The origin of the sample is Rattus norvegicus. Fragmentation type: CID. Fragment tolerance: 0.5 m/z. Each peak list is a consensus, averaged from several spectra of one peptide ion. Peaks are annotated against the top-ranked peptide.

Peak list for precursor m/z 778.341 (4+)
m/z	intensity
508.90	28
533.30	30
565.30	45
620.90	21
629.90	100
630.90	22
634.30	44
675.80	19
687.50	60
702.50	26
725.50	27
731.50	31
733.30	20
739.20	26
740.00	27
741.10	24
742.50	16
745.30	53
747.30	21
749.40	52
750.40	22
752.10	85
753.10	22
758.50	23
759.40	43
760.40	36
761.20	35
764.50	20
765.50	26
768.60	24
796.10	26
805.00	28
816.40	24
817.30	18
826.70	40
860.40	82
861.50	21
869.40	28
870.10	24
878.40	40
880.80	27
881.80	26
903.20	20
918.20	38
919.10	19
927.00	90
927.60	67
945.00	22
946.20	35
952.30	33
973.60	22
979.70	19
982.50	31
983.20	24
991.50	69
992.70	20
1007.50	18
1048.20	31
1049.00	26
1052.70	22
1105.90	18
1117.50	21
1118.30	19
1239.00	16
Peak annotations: 533.30 is y4, 634.30 is y5 +T, 749.40 is y6 +D, 878.40 is y7 +E, 1007.50 is y8 +E, 805.00 is y13^2, 869.40 is y14^2 +E, 927.00 is y15^2 +D, 991.50 is y16^2 +E, 1048.20 is y17^2 +L, 1105.90 is y18^2 +D, 952.30 is y24^3, 508.90 is b9^2, 565.30 is b10^2 +L, 629.90 is b11^2 +E, 687.50 is b12^2 +D, 752.10 is b13^2 +E, 816.40 is b14^2 +E, 880.80 is b15^2 +E, 945.00 is b16^2 +K, 1052.70 is b18^2 +SQ, 745.30 is b19^3 +E, 1239.00 is b21^2 +ED, 826.70 is b21^3, 979.70 is b25^3 or b17-H2O^2, 750.40 is y6 13C
Peptide matches:
1. KKPSEDESDLEDEEEKSQEEDTEQTR, 99%
Modifications: none | Chemical formula: C123H196N34O60 | Intensity explained: 50% | Backbone bonds with an ion: 15 of 25 | Order taken from the database: P3-S8, S17-Q18, E23-R26